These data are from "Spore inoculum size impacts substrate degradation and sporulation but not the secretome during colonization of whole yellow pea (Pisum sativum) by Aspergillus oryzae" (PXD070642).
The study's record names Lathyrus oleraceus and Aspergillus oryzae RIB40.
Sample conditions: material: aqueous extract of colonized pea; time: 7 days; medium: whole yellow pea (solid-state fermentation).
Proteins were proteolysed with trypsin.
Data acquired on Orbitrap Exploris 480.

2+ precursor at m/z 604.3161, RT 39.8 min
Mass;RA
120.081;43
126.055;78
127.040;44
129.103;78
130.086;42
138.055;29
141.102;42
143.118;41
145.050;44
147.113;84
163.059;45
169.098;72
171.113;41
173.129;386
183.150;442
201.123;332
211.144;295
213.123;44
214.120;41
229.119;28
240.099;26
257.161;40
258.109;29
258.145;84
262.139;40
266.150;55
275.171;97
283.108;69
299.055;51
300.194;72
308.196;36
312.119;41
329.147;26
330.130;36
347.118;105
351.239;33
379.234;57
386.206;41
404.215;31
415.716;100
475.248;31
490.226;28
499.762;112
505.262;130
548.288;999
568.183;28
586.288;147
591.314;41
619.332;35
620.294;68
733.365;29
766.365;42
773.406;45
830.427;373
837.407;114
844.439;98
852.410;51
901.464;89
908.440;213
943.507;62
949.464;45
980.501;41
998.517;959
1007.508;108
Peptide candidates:
* SLVAAM[+15.9949]TLEEK 0.99
Molecular formula: C51H90N12O19S | Matched intensity: 25% | From protein: Probable exo-1,4-beta-xylosidase bxlB (bxlB, Q2TYT2) | Neutral mass: 1206.618 Da | Order taken from the database: S1-L2, T7-E10
Fragment ions: y1-H2O 129.103; y1-NH3 130.086; y1 147.113; a2 173.129; b2 201.123; y2-H2O 258.145; b3 300.194; y5 619.332; y6 766.365; y7-CH4SO 773.406; y7 837.407; y8-CH4SO 844.439; y8 908.440; y9-CH4SO 943.507; y9 1007.508